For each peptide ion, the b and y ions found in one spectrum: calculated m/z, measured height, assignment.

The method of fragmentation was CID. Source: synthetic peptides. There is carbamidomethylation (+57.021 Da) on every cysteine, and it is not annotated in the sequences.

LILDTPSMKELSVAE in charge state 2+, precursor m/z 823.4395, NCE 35
318.1660 [5%] (y3)
340.2595 [7%] (b3)
388.2134 [1%] (y7^2)
405.1980 [10%] (y4)
455.2864 [11%] (b4)
497.2497 [2%] (y9^2)
500.2808 [2%] (b9^2)
518.2820 [5%] (y5)
556.3341 [46%] (b5)
564.8021 [3%] (b10^2)
596.2999 [4%] (y11^2)
621.3441 [7%] (b11^2)
647.3246 [7%] (y6)
653.3868 [4%] (b6)
664.8602 [16%] (b12^2)
710.3554 [34%] (y13^2)
714.3943 [28%] (b13^2)
740.4189 [7%] (b7)
749.9129 [68%] (b14^2)
766.8975 [6%] (y14^2)
775.4196 [15%] (y7)
871.4594 [15%] (b8)
906.4601 [5%] (y8)
993.4921 [5%] (y9)
999.5543 [7%] (b9)
1090.5449 [100%] (y10)
1128.5969 [12%] (b10)
1191.5925 [20%] (y11)
1241.6810 [36%] (b11)
1306.6195 [16%] (y12)
1328.7130 [23%] (b12)
1419.7036 [11%] (y13)
1427.7814 [47%] (b13)
1498.8186 [2%] (b14)

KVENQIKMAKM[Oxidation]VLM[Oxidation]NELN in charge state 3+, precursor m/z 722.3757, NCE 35
228.1707 [2%] (b2)
236.1317 [1%] (b4^2)
246.1448 [4%] (y2)
300.1610 [1%] (b5^2)
356.7030 [1%] (b6^2)
357.2133 [8%] (b3)
375.1874 [2%] (y3)
471.2562 [5%] (b4)
486.2708 [3%] (b8^2)
489.2303 [4%] (y4)
521.7893 [3%] (b9^2)
562.2780 [1%] (y9^2)
585.8368 [4%] (b10^2)
597.7965 [10%] (y10^2)
599.3148 [6%] (b5)
636.2657 [6%] (y5)
659.3545 [11%] (b11^2)
663.3167 [22%] (y11^2)
708.8887 [22%] (b12^2)
712.3988 [21%] (b6)
727.3642 [1%] (y12^2)
749.3498 [3%] (y6)
765.4307 [13%] (b13^2)
783.9062 [3%] (y13^2)
838.9484 [20%] (b14^2)
840.4938 [10%] (b7)
847.9355 [10%] (y14^2)
895.9699 [26%] (b15^2)
904.9570 [12%] (y15^2)
960.4912 [79%] (b16^2)
969.4783 [31%] (y16^2)
971.5342 [2%] (b8)
995.4536 [1%] (y8)
1017.0333 [100%] (b17^2)
1019.0125 [27%] (y17^2)
1042.5714 [2%] (b9)
1123.5486 [1%] (y9)
1170.6664 [1%] (b10)
1194.5857 [1%] (y10)
1317.7018 [1%] (b11)
1325.6262 [1%] (y11)
1453.7212 [1%] (y12)
1529.8542 [1%] (b13)

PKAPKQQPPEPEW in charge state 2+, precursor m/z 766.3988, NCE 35
226.1550 [6%] (b2)
297.1921 [11%] (b3)
334.1397 [1%] (y2)
394.2449 [1%] (b4)
431.1925 [42%] (y3)
438.2585 [1%] (b8^2)
486.7849 [1%] (b9^2)
522.3398 [6%] (b5)
551.3062 [5%] (b10^2)
560.2351 [1%] (y4)
599.8326 [5%] (b11^2)
618.3064 [5%] (y10^2)
650.3984 [9%] (b6)
653.8250 [20%] (y11^2)
657.2878 [7%] (y5)
664.3539 [47%] (b12^2)
717.8724 [6%] (y12^2)
754.3406 [62%] (y6)
778.4570 [66%] (b7)
875.5098 [8%] (b8)
882.3992 [3%] (y7)
972.5625 [2%] (b9)
1010.4578 [3%] (y8)
1101.6051 [100%] (b10)
1138.5527 [3%] (y9)
1198.6578 [1%] (b11)
1235.6055 [40%] (y10)
1306.6426 [34%] (y11)
1327.7004 [1%] (b12)
1434.7375 [1%] (y12)

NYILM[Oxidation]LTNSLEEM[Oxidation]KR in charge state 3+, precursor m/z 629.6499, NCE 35
278.1135 [8%] (b2)
290.1496 [1%] (y4^2)
303.2139 [1%] (y2)
354.6709 [1%] (y5^2)
391.1976 [17%] (b3)
411.2129 [1%] (y6^2)
450.2493 [1%] (y3)
454.7289 [1%] (y7^2)
504.2816 [5%] (b4)
511.7504 [2%] (y8^2)
562.2742 [5%] (y9^2)
618.8163 [15%] (y10^2)
651.3171 [1%] (b5)
692.3340 [19%] (y11^2)
708.3345 [1%] (y5)
748.8760 [76%] (y12^2)
764.4011 [1%] (b6)
805.4180 [100%] (y13^2)
821.4186 [1%] (y6)
856.9153 [1%] (b14^2)
865.4488 [1%] (b7)
886.9497 [2%] (y14^2)
908.4506 [1%] (y7)
979.4918 [1%] (b8)
1022.4935 [1%] (y8)
1179.6078 [1%] (b10)
1383.6606 [1%] (y11)